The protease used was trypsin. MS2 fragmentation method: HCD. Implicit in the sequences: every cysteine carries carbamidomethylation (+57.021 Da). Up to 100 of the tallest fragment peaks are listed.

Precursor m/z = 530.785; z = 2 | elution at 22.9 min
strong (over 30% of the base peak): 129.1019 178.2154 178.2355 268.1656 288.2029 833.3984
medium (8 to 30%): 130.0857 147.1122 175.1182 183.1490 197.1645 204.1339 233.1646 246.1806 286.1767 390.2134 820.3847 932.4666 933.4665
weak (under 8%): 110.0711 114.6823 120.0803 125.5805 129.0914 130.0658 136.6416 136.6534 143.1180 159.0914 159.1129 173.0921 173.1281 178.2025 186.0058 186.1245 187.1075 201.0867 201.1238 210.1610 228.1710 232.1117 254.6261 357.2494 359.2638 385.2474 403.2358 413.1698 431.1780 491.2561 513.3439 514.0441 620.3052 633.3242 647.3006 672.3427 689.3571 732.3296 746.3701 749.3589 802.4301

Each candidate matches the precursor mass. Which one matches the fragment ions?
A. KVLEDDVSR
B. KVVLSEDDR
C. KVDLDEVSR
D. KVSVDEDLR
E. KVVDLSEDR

KVSVDEDLR, candidate D.

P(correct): 99%
Fragment matches: 175.1182 -> y1; 288.2029 -> y2; 403.2358 -> y3; 647.3006 -> y5; 746.3701 -> y6; 833.3984 -> y7; 932.4666 -> y8; 228.1710 -> b2; 210.1610 -> b2-H2O